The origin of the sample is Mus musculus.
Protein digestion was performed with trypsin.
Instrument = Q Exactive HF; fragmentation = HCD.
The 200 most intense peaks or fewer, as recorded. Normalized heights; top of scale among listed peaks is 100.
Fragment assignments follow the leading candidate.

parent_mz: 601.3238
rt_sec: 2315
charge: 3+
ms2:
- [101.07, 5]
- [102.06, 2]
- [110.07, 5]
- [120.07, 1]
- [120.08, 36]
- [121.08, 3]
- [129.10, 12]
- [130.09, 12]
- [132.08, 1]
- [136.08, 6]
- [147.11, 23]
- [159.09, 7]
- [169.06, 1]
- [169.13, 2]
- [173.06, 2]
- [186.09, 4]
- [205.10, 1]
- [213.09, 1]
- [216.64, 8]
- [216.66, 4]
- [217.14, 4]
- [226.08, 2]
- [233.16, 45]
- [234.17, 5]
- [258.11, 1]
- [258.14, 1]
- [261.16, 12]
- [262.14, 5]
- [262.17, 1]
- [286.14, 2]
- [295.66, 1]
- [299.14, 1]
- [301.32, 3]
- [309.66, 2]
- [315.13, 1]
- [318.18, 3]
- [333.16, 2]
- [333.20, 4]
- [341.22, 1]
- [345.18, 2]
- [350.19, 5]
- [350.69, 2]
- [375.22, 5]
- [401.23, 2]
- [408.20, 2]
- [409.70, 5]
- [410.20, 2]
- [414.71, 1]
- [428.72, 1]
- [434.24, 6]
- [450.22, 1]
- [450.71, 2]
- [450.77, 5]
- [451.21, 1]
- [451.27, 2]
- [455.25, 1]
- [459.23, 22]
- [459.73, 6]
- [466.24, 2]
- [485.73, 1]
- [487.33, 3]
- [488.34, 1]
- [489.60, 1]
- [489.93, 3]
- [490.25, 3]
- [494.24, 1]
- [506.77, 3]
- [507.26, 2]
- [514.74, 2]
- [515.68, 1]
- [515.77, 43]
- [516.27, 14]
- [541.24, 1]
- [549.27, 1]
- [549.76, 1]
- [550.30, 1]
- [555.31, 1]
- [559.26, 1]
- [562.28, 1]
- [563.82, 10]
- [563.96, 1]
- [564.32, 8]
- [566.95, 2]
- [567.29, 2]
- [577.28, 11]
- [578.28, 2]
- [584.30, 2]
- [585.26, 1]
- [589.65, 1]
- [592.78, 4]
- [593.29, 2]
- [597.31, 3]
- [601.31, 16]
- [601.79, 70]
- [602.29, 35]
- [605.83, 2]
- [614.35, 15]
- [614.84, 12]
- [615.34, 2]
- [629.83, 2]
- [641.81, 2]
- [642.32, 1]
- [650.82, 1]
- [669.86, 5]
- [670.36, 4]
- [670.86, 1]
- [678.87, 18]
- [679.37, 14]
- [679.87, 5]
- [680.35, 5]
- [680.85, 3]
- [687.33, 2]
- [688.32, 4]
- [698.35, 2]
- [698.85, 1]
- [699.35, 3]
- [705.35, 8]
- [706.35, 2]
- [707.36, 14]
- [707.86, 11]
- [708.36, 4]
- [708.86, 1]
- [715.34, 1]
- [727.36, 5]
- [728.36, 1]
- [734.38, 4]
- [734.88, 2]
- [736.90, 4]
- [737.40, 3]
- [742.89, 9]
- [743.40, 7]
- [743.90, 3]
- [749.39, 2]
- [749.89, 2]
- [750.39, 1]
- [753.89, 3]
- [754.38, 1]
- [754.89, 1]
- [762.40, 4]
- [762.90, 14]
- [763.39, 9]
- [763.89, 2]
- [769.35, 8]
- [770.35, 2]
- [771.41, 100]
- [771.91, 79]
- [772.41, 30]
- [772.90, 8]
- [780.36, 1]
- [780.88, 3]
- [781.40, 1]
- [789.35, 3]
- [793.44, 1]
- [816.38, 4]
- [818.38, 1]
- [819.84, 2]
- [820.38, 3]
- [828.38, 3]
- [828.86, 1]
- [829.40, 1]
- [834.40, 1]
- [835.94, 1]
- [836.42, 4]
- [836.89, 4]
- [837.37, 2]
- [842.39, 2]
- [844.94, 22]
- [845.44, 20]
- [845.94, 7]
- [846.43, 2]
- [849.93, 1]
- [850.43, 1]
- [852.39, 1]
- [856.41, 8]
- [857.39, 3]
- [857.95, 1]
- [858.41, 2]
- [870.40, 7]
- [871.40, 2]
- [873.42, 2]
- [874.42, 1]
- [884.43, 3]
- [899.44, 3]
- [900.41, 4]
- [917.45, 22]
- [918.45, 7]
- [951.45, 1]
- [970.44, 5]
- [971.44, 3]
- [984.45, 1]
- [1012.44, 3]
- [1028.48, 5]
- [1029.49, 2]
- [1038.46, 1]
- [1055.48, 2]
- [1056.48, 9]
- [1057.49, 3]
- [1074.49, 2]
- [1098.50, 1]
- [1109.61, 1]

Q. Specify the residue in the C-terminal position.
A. Lysine (K)

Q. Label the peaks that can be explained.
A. 147.11 [y1 +K] | 487.33 [y4 +ARI] | 450.77 [y7++ +QRE] | 563.82 [y9++ +PE] | 614.35 [y10++ +T] | 678.87 [y11++ +E] | 742.89 [y12++ +Q] | 771.41 [y13++ +G] | 844.94 [y14++ +F] | 261.16 [b2 +LF] | 318.18 [b3 +G] | 129.10 [y1-H2O] | 130.09 [y1-NH3] | 1109.61 [y9-NH3] | 555.31 [y9-NH3++] | 605.83 [y10-NH3++] | 669.86 [y11-H2O++] | 734.38 [y12-NH3++] | 762.40 [y13-H2O++] | 835.94 [y14-H2O++] | 836.42 [y14-NH3++] | 233.16 [a2] | 186.09 [int. GQ] | 205.10 [int. FG] | 258.11 [int. QE] | 315.13 [int. GQE] | 333.16 [int. FGQ] | 101.07 [imm(Q)] | 102.06 [imm(E)] | 120.08 [imm(F)] | 121.08 [imm(F) M+1] | 234.17 [a2 M+1] | 451.27 [y7++ M+1] | 488.34 [y4 M+1] | 564.32 [y9++ M+1] | 614.84 [y10++ M+1] | 670.36 [y11-H2O++ M+1] | 670.86 [y11-H2O++ M+2] | 679.37 [y11++ M+1] | 679.87 [y11++ M+2] | 734.88 [y12-NH3++ M+1] | 771.91 [y13++ M+1] | 772.41 [y13++ M+2] | 772.90 [y13++ M+3] | 845.44 [y14++ M+1] | 845.94 [y14++ M+2]

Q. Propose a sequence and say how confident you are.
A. LFGQETPEQREARIK (99%)
Apparently also in the isolation window: IMRYYENQQSDLDK/3 at m/z 601.62, with 262.14 [y2] | 375.22 [y3] | 401.23 [b3] | 490.25 [y4] | 577.28 [y5] | 727.36 [b5] | 856.41 [b6] | 970.44 [b7] | 1098.50 [b8]